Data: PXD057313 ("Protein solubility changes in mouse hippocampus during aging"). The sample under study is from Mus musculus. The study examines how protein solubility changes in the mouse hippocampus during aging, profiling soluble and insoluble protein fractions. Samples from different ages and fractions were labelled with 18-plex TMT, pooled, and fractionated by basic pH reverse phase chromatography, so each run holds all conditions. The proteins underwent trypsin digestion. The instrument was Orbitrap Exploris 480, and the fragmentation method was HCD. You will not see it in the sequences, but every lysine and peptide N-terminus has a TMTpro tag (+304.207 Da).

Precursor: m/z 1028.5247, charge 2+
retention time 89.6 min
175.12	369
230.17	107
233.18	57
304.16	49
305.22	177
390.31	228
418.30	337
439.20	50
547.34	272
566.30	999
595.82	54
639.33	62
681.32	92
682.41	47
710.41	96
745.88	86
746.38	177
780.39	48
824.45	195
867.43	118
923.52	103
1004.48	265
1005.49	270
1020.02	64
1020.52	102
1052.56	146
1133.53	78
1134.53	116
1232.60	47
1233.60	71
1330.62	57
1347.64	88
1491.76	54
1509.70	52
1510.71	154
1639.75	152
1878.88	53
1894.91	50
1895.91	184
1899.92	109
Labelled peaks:
175.12	y1
304.16	y2
566.30	y4
681.32	y5
780.39	y6
867.43	y7
1004.48	y8
1133.53	y9
1232.60	y10
1509.70	y12
418.30	b1
547.34	b2
710.41	b3
824.45	b4
923.52	b5
1052.56	b6
745.88	b10^2
390.31	a1
682.41	a3
1020.02	prec-NH3^2
439.20	int. HSVD
305.22	cleaved tag
1005.49	y8 M+1
1020.52	prec-NH3^2 M+1
Peptide: IEYNVEHSVDYVER
Confidence: confident
Modifications: only the fixed ones | Mass error: +5.6 ppm | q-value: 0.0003 | From protein: Syntaxin-1B (Stx1b, P61264) | Residues: 232-245 | Protein's organism: Mus musculus | Observed mass: 2055.035 Da